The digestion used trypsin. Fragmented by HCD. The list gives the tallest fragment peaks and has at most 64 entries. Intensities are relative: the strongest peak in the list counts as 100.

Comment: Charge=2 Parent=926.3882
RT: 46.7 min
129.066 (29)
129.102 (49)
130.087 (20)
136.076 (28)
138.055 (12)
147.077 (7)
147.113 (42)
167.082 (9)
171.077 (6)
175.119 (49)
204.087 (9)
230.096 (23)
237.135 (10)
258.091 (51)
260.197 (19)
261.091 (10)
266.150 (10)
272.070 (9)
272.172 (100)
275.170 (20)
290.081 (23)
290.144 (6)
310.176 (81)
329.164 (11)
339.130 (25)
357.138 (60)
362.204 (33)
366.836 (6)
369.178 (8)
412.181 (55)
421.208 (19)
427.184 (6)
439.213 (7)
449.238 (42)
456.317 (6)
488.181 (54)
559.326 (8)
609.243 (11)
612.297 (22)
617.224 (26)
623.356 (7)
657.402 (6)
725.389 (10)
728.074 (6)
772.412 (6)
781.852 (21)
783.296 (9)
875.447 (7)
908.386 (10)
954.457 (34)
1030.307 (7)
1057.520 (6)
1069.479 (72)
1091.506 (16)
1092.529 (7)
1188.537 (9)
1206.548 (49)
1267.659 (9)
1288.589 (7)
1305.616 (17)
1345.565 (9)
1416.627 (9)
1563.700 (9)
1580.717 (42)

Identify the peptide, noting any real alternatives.
EC(cam)PC(cam)VHN(deam)NDLYSSGAK (almost certain, 98%)

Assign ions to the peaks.
129.102 = y1-H2O, 130.087 = y1-NH3, 136.076 = imm(Y), 147.113 = y1, 272.070 = b2-H2O, 275.170 = y3, 290.081 = b2, 362.204 = y4, 449.238 = y5, 612.297 = y6, 725.389 = y7, 781.852 = y14 2+, 783.296 = b6, 954.457 = y9, 1069.479 = y10, 1188.537 = y11-H2O, 1206.548 = y11, 1288.589 = y12-NH3, 1305.616 = y12

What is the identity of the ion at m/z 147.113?
The peak at m/z 147.113 is the ion y1, which here means the last residue (K), charge 1+.

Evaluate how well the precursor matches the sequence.
The theoretical m/z is 926.3855, which gives an error of +3.0 ppm.

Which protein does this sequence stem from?
Mucin-2 (MUC2, Q02817), residues 819 to 834.

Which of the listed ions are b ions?
b2 and b6.